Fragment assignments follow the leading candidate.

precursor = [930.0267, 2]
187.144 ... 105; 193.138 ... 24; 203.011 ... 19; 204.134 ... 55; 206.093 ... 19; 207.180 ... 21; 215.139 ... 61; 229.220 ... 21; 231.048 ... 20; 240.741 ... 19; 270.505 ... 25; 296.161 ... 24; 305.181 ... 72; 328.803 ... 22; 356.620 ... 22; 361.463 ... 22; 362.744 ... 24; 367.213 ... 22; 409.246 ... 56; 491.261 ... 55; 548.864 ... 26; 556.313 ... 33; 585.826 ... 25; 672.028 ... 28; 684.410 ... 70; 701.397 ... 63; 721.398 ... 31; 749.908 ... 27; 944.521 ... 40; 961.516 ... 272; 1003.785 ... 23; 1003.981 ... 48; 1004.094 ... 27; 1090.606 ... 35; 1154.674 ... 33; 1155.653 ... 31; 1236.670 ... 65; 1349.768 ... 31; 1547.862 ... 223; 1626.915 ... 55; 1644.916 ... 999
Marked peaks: y2 +GK 204.134, y3 +T 305.181, y4 +W 491.261, y6 +PL 701.397, y8 +PY 961.516, y10 +FK 1236.670, y11 +I 1349.768, y13 +PT 1547.862, y14 +P 1644.916, b2 +TL 215.139, b4 +PP 409.246, y14-H2O 1626.915, a2 187.144, internal-PPT 296.161, internal-PPTIF 556.313, internal-PPTIFK 684.410
Plausible peptides:
1. TLPPTIFKPYPLWTGK (confident)
Elemental formula: C93H139N19O21 | Error: -0.2 ppm | Matched intensity: 77% | Bond coverage: 10 of 15 | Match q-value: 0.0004 | From protein: DNA-directed RNA polymerase I subunit RPA190 (RPA190, P10964) | Neutral mass: 1858.039 Da | Order taken from the database: T1-L2, F7-K8, P9-Y10, P11-L12, G15-K16

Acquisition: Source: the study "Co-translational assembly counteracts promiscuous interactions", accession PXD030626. This sample is of Saccharomyces cerevisiae origin. Conditions of this sample: material: affinity pull-down eluate. Protease for the digest: trypsin. Instrument used: Orbitrap Fusion Lumos. Fragment m/z values are singly charged equivalents where a charge could be assigned, and as recorded otherwise.